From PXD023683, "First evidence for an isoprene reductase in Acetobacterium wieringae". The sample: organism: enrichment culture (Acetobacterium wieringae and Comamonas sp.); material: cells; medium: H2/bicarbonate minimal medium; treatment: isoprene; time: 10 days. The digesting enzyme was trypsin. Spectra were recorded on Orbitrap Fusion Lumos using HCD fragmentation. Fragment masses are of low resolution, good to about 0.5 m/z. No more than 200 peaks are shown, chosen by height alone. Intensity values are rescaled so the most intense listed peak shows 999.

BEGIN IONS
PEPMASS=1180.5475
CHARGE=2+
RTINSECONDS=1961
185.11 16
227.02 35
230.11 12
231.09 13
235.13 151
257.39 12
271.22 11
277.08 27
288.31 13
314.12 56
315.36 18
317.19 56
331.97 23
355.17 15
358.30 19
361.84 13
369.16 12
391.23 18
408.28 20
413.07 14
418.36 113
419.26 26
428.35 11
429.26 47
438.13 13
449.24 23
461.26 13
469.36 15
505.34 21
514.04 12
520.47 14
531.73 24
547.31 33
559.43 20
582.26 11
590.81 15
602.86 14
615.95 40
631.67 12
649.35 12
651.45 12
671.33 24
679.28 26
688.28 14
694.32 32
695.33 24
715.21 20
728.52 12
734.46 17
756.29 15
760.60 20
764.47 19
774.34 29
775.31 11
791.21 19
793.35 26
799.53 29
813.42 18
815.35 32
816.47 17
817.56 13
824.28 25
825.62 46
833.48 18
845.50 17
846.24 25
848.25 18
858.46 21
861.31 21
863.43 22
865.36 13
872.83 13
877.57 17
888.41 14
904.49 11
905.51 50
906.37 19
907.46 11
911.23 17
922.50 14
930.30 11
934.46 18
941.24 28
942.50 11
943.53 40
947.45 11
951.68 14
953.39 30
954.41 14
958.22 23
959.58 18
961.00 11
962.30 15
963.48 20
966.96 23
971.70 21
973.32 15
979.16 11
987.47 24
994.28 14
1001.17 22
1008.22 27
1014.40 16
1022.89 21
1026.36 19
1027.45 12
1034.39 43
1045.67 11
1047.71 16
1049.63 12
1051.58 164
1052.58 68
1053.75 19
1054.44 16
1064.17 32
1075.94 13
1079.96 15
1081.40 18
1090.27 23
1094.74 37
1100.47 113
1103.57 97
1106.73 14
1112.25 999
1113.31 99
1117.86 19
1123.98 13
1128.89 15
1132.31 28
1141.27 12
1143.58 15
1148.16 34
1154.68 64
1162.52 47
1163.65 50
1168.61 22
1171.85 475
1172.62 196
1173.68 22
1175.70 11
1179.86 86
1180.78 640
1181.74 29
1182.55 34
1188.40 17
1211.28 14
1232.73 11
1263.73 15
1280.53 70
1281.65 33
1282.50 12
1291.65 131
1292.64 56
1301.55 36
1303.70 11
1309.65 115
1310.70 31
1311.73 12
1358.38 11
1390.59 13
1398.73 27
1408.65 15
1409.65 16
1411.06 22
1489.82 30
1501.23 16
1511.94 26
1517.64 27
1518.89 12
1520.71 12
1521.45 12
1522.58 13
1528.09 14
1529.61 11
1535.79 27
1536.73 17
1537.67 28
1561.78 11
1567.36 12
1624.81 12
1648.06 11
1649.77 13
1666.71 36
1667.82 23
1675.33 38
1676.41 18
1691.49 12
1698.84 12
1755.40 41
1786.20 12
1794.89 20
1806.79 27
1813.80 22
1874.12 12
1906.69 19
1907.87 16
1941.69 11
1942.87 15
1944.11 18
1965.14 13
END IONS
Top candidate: HPPSFEEQQTQPEMFETGIK 99%
Precursor error: +0.6 ppm; Bond coverage: 11 of 19; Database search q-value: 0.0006
Peak labels:
- y3+, 317.19
- y4+, 418.36
- y5+, 547.31
- y6+, 694.32
- y7+, 825.62
- y9+, 1051.58
- y15+, 1794.89
- y16++, 971.70
- y19++, 1112.25
- b2+, 235.13
- b7+, 824.28
- b11+, 1309.65
- b13+, 1535.79
- b14+, 1666.71
- b15+, 1813.80
- y10-NH3+, 1162.52
- b3-H2O+, 314.12
- b10-H2O+, 1163.65
- b11-H2O+, 1291.65
- b13-H2O+, 1517.64
- p-H2O++, 1171.85
- b11+ 13C, 1310.70
- b13+ 13C, 1536.73
- b14+ 13C, 1667.82